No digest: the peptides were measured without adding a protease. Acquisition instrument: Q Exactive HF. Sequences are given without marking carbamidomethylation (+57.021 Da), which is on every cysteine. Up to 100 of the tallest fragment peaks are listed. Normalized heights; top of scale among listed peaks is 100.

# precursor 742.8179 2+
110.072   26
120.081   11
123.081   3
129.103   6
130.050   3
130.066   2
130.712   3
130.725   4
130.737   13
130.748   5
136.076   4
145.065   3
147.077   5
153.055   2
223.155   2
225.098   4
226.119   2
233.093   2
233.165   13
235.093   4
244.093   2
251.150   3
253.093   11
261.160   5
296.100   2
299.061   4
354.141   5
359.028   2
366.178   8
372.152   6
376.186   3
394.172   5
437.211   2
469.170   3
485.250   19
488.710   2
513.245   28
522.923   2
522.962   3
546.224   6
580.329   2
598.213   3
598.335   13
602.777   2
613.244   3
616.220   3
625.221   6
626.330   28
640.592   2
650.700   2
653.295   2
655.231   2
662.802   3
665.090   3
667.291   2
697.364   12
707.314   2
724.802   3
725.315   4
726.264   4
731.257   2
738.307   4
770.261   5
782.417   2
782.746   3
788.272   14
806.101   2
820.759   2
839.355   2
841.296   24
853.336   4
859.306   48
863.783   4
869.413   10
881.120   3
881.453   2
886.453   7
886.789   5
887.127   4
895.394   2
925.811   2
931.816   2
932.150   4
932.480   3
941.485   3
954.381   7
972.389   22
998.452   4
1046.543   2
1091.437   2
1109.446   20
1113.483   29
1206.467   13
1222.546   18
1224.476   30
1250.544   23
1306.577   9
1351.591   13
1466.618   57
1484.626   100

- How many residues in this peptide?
  Number of residues: 13.

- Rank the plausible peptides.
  {"FIDHIAGDEDHTD": "near certain"}

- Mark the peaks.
  1484.626: parent
859.306: y8
1224.476: y11
1113.483: b10
513.245: b4
626.330: b5
110.072: Imm-H
841.296: y8-H2O
1250.544: b11
972.389: y9
1109.446: y10
485.250: a4
1222.546: a11
788.272: y7
1351.591: b12
598.335: a5
1206.467: y11-H2O
233.165: a2
697.364: b6
120.081: Imm-F
253.093: internal DH
869.413: b8
366.178: internal IDH
954.381: y9-H2O
372.152: y3
546.224: y10-H2O 2+
354.141: y3-H2O
770.261: y7-H2O
261.160: b2
235.093: y2
225.098: internal DH-CO
998.452: b9
598.213: y5-H2O
376.186: b3
616.220: y5
469.170: y4-H2O
251.150: internal HI
667.291: b12-H2O 2+
223.155: internal HI-CO
244.093: internal AGD
1091.437: y10-H2O
437.211: internal DHIA

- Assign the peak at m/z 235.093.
  The ion y2 gives the peak at m/z 235.093; it corresponds to the last 2 residues (TD), charge 1+.

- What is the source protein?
  Importin subunit beta-1 (KPNB1, Q14974), residues 800 to 812.